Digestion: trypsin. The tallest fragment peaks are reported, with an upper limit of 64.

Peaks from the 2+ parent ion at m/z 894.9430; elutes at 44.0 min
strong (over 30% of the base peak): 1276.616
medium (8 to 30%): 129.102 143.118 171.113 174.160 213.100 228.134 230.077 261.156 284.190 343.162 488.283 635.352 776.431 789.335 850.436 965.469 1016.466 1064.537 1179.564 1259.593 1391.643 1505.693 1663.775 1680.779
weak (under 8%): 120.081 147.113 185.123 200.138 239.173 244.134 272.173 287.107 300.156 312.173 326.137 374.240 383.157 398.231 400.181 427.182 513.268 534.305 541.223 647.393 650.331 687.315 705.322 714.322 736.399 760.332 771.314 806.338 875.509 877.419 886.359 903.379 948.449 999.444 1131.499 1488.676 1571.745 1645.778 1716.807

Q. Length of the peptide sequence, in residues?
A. 16 residues.

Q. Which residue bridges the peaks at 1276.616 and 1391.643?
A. Gap of 115.027 observed, consistent with residue mass 115.027 for aspartate (D).

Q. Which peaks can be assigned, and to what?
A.
ion	m/z
immonium F	120.081
y1-H2O	129.102
a2	143.118
y1	147.113
b2	171.113
internal-IN-CO	200.138
internal-IN	228.134
internal-ND	230.077
y2	261.156
internal-IND	343.162
y3	374.240
internal-DPDV	427.182
y4	488.283
b5	513.268
internal-PDVDN	541.223
y5	635.352
y12-H2O++	687.315
y6	736.399
y7	850.436
y8-NH3	948.449
y8	965.469
y9	1064.537
y10	1179.564
y11-NH3	1259.593
y11	1276.616
y12	1391.643
y13	1505.693

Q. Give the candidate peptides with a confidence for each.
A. GLINDPDVDNTFNINK
Match confidence: 99%

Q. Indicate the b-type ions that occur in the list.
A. b2 and b5.

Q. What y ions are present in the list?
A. y1, y2, y3, y4, y5, y6, y7, y8, y9, y10, y11, y12 and y13.

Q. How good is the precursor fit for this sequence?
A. The mass error is +1.4 ppm, as the calculated m/z is 894.9418.

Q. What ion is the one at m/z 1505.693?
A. m/z 1505.693 = y13; the last 13 residues (NDPDVDNTFNINK), charge 1+.